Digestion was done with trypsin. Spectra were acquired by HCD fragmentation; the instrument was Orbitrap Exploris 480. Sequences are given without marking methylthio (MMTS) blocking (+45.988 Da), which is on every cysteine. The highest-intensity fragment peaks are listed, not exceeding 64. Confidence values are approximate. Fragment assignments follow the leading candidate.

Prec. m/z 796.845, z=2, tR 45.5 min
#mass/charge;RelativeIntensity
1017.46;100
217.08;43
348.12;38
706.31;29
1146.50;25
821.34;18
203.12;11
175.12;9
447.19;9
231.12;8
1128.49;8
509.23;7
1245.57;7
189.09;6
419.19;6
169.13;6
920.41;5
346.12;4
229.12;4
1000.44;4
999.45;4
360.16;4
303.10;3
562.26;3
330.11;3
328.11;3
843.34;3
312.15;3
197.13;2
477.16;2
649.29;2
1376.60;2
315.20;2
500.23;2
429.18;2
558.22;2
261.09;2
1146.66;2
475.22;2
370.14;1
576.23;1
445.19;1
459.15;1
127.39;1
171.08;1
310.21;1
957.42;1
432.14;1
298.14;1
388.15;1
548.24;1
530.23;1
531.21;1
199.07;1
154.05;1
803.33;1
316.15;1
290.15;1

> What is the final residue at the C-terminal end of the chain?
Arginine (R)

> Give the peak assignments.
y1 +R 175.12 | y2 +D 290.15 | y4 +AN 475.22 | y5 +S 562.26 | y6 +S 649.29 | y7 +G 706.31 | y8 +D 821.34 | y9 +V 920.41 | y10 +P 1017.46 | y10++ 509.23 | y11 +E 1146.50 | y12 +V 1245.57 | y13 +M 1376.60 | b2 +SE 217.08 | b3 +M 348.12 | b4 +V 447.19 | b5 +E 576.23 | y8-H2O 803.33 | y10-H2O 999.45 | y10-NH3 1000.44 | y10-H2O++ 500.23 | y11-H2O 1128.49 | b2-H2O 199.07 | b3-H2O 330.11 | b4-H2O 429.18 | b5-H2O 558.22 | a2 189.09 | a4 419.19 | a5 548.24 | int. PV-CO 169.13 | int. PV 197.13 | int. MV-CO 203.12 | int. VE 229.12 | int. MV 231.12 | int. EM 261.09 | int. PVD 312.15 | int. EMV 360.16

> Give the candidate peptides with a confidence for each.
SEMVEPVDGSSANDR
Match confidence: 99%
Close rivals: nothing close